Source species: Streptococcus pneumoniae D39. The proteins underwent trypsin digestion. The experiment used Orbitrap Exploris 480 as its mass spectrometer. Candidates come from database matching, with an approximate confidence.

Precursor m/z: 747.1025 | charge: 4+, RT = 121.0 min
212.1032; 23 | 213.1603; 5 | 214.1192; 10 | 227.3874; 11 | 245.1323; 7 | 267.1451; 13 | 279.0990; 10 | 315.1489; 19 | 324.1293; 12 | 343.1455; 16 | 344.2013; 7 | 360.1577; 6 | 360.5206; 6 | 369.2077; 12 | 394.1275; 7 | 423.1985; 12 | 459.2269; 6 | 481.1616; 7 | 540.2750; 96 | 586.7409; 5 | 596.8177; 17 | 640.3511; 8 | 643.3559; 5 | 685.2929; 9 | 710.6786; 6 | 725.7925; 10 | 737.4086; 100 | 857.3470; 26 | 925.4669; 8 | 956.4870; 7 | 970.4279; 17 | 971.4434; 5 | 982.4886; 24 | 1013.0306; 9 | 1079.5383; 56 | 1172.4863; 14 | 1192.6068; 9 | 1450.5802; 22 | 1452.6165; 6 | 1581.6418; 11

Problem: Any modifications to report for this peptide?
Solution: No modifications to list.

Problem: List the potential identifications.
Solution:
1) ADHVFDGDLSDYDMIVLPGGMPGSAHLR, confident, 99%

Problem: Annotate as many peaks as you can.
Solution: [(737.4086, "y7"), (540.2750, "y11(2+)"), (1079.5383, "y11"), (857.3470, "b8"), (982.4886, "y10"), (212.1032, "b4(2+)"), (1450.5802, "b13"), (596.8177, "y12(2+)"), (970.4279, "b9"), (343.1455, "b6(2+)"), (1172.4863, "b11"), (369.2077, "y7(2+)"), (423.1985, "b4"), (324.1293, "b3"), (1581.6418, "b14"), (279.0990, "DY internal"), (725.7925, "b13(2+)"), (214.1192, "y6(3+)"), (1192.6068, "y12"), (685.2929, "b6"), (640.3511, "y6"), (925.4669, "y9"), (394.1275, "DYD internal"), (245.1323, "MI internal"), (344.2013, "MIV internal"), (360.1577, "DMI internal"), (459.2269, "DMIV internal"), (360.5206, "y11(3+)"), (586.7409, "b11(2+)"), (213.1603, "IV internal")]

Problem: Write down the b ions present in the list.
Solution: b3, b4, b6, b8, b9, b11, b13 and b14.

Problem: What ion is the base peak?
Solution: That's y7 at m/z 737.4086, in other words the last 7 residues (PGSAHLR), charge 1+.

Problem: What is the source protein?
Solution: 4-methyl-5(B-hydroxyethyl)-thiazole monophosphate biosynthesis protein, putative (SPD_0707, A0A0H2ZPQ4), residues 50 to 77.